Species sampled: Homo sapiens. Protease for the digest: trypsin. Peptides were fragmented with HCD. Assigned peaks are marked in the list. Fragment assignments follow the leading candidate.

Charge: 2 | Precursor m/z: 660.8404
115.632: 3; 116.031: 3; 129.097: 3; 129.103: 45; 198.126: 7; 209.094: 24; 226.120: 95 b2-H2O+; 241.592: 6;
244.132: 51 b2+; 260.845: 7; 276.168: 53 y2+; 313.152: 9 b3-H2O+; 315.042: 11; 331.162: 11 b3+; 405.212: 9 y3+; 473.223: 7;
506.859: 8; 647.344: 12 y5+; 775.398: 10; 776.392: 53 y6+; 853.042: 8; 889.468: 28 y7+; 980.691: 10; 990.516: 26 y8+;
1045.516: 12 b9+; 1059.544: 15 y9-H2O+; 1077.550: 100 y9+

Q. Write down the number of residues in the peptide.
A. Peptide length = 11 residues.

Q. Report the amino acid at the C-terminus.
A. Arginine (R)

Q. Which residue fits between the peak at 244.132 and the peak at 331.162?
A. It works out to 87.030, which fits serine (S) (residue mass 87.032).

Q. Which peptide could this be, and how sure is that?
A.
1. DKSTLQ(+0.98)EIETR (almost certain)